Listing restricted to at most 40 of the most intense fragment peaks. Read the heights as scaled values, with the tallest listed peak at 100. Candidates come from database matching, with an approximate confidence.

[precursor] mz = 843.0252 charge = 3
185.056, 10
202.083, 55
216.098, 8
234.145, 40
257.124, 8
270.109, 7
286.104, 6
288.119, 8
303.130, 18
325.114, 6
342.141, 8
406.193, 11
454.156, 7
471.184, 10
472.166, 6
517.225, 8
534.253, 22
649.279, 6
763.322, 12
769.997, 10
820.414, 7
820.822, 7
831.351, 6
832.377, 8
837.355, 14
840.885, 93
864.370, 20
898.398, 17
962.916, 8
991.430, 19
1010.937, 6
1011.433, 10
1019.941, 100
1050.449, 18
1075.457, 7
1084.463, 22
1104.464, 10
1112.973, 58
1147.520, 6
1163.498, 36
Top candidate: SNTGEGGEDPERFTWTNDQGDSK
Assignment confidence: 0.99
Mods: none | Formula: C103H151N31O44 | Monoisotopic mass: 2526.0531 Da | Error: +0.3 ppm | Explained intensity: 92% | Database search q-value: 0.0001 | Protein: Ferredoxin-dependent glutamate synthase 1 (gltB, P55037) | Location: 929-951 | Protein's organism: Synechocystis sp.
Explained peaks:
185.056, 10 "b2-NH3"
202.083, 55 "b2"
216.098, 8 "int. NT"
234.145, 40 "y2"
257.124, 8 "?"
270.109, 7 "int. TGE-H2O"
286.104, 6 "b3-NH3"
288.119, 8 "int. TGE"
303.130, 18 "b3"
325.114, 6 "?"
342.141, 8 "b4-H2O"
406.193, 11 "y4"
454.156, 7 "?"
471.184, 10 "b5-H2O"
472.166, 6 "b5-NH3"
517.225, 8 "y5-NH3"
534.253, 22 "y5"
649.279, 6 "y6"
763.322, 12 "y7"
769.997, 10 "?"
820.414, 7 "?"
820.822, 7 "?"
831.351, 6 "?"
832.377, 8 "y14-NH3 2+"
837.355, 14 "parent-NH3 3+"
840.885, 93 "y14 2+"
864.370, 20 "y8"
898.398, 17 "y15 2+"
962.916, 8 "y16 2+"
991.430, 19 "y17 2+"
1010.937, 6 "y18-H2O 2+"
1011.433, 10 "y18-NH3 2+"
1019.941, 100 "y18 2+"
1050.449, 18 "y9"
1075.457, 7 "y19-H2O 2+"
1084.463, 22 "y19 2+"
1104.464, 10 "y20-NH3 2+"
1112.973, 58 "y20 2+"
1147.520, 6 "?"
1163.498, 36 "y21 2+"

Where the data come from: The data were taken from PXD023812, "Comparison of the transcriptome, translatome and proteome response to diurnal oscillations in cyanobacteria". The sample under study is from Synechocystis sp. PCC 6803 substr. GT-I. Conditions of this sample: strain: PCC 6803 substrain GT-I; material: cells; medium: BG-11; setting: turbidostat photobioreactor, artificial day-night light regime, 7% CO2. enzyme=trypsin. Acquired on Q Exactive HF with HCD.